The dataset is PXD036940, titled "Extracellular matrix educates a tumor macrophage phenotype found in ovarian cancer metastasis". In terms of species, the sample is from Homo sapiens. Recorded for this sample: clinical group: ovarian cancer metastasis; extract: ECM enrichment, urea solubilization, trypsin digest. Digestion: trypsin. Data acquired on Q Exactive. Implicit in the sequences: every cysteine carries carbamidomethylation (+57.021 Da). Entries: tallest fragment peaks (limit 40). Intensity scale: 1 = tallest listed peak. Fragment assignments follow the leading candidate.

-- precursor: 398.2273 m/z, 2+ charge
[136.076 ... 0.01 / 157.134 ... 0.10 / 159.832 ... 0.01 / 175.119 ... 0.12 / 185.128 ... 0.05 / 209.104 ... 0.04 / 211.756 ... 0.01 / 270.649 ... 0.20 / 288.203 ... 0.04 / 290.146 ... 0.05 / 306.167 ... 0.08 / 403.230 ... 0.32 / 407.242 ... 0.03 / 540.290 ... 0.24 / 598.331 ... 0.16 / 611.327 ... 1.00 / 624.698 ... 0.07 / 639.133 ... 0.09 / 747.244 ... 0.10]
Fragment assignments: 175.119 [y1 +R] | 290.146 [y2 +D] | 403.230 [y3 +L] | 540.290 [y4 +H] | 270.649 [y4²⁺] | 611.327 [y5 +A] | 306.167 [y5²⁺] | 185.128 [b2 +AL] | 157.134 [a2] | 209.104 [internal AH]
Top candidate: ALAHLDR [confident, 99%]
Intensity explained: 81%
Bond coverage: 5 of 6
Order taken from the database: A1-L2